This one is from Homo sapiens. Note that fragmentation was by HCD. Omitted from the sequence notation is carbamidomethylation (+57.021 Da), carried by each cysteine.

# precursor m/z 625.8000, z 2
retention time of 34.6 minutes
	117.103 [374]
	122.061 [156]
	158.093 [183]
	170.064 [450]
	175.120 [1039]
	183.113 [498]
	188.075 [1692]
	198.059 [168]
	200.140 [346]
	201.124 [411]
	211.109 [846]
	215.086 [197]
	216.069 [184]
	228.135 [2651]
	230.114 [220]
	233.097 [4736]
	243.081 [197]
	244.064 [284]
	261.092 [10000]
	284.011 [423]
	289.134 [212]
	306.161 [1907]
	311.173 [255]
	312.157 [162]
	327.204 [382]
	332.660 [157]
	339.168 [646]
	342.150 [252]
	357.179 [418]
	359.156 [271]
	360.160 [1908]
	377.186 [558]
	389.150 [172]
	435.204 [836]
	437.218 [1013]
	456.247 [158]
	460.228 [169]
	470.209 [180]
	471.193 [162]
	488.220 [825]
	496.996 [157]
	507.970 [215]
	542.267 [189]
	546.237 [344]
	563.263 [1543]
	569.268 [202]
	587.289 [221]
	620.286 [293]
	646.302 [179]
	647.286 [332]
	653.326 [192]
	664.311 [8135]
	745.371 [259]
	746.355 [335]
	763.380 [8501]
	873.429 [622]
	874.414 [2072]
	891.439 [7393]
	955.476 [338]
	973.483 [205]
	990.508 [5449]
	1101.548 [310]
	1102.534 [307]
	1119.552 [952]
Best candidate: MEVQVTQEMR
Posterior probability: 0.99
Chemical formula: C50H87N15O18S2
Intensity explained: 90%
Backbone bonds with an ion: 9 of 9
Source protein: C-Jun-amino-terminal kinase-interacting protein 3 (MAPK8IP3, Q9UPT6)
Position in protein: 317-326
Protein's organism: Homo sapiens
Peak annotations:
  175.120 y1
  306.161 y2
  435.204 y3
  563.263 y4
  664.311 y5
  332.660 y5^2+
  763.380 y6
  891.439 y7
  990.508 y8
  1119.552 y9
  261.092 b2
  360.160 b3
  488.220 b4
  587.289 b5
  158.093 y1-17
  289.134 y2-17
  546.237 y4-17
  646.302 y5-18
  647.286 y5-17
  745.371 y6-18
  746.355 y6-17
  873.429 y7-18
  874.414 y7-17
  437.218 y7-18^2+
  973.483 y8-17
  1101.548 y9-18
  1102.534 y9-17
  243.081 b2-18
  342.150 b3-18
  470.209 b4-18
  471.193 b4-17
  233.097 a2
  460.228 a4
  183.113 int. VT-18
  200.140 int. VQ-28
  201.124 int. VT
  228.135 int. VQ
  230.114 int. TQ
  327.204 int. VQV
  339.168 int. EVQ-18
  357.179 int. EVQ
  359.156 int. TQE
  389.150 int. QEM
  456.247 int. EVQV